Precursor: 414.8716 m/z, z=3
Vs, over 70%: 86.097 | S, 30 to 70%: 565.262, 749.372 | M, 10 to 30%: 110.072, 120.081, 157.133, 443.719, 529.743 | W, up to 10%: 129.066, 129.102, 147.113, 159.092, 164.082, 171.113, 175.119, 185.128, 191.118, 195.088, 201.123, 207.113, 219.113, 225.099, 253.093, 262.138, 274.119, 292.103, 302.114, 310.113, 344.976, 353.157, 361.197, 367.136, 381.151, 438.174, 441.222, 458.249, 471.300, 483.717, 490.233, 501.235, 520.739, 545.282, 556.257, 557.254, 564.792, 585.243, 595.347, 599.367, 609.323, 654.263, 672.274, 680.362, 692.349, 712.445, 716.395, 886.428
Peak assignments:
86.097	immonium L/I
565.262	y10++
749.372	y6+
443.719	y7++
110.072	immonium H
120.081	immonium F
529.743	y9++
157.133	a2+
175.119	y1+
545.282	y4+
692.349	y5+
458.249	y3+
556.257	y10-H2O++
381.151	AGDH internal
159.092	immonium W
310.113	GDH internal
520.739	y9-H2O++
185.128	b2+
501.235	y8++
253.093	DH internal
441.222	y3-NH3+
195.088	HG internal
886.428	y7+
367.136	GDHG internal
225.099	DH-CO internal
361.197	y2+
129.066	AG internal
Likeliest peptide: IAGDHGFSPWR
Posterior probability: 99%
Mods: none; Calculated monoisotopic mass: 1241.5942 Da; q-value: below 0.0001; Residues the ladder does not order: none

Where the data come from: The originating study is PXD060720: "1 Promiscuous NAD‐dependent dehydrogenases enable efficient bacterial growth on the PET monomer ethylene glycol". Derived from Paracoccus denitrificans SD1. The sample: material: cells. Digestion protease: trypsin. MS2 spectra: HCD, acquired on Orbitrap Exploris 480.